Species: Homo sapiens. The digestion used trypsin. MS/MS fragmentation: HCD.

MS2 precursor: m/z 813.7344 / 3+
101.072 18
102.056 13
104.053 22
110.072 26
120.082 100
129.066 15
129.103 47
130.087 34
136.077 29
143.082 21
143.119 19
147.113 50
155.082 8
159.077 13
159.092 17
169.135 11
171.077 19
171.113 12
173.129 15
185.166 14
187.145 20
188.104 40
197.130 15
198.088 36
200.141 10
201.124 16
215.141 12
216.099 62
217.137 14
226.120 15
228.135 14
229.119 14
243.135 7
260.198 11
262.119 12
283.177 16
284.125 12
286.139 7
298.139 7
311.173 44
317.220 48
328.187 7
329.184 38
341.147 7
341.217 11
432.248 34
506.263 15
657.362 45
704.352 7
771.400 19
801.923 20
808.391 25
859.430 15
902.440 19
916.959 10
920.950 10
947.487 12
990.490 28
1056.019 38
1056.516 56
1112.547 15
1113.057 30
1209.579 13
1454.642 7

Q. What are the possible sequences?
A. NTIMFDDIGRNFLMNPQN(deam)GLK, probability 0.99

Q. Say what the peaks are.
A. y1 147.113, y2 260.198, y3 317.220, y4 432.248, y6 657.362, y7 771.400, y8 902.440, y14++ 801.923, y15++ 859.430, y16++ 916.959, y17++ 990.490, y18++ 1056.019, y19++ 1112.547, b2 216.099, b3 329.184, y1-H2O 129.103, y1-NH3 130.087, b2-H2O 198.088, b3-H2O 311.173, a2 188.104, internal IG-CO 143.119, internal IG 171.113, internal TI-CO 187.145, internal TI-H2O 197.130, internal DI-CO 201.124, internal TI 215.141, internal PQ 226.120, internal DI 229.119, internal NF 262.119, internal DIG 286.139, internal PQN(deam) 341.147, Q immonium 101.072, M immonium 104.053, F immonium 120.082, y18++ M+1 1056.516, y19++ M+1 1113.057

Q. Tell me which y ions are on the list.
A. y1, y2, y3, y4, y6, y7, y8, y14, y15, y16, y17, y18 and y19.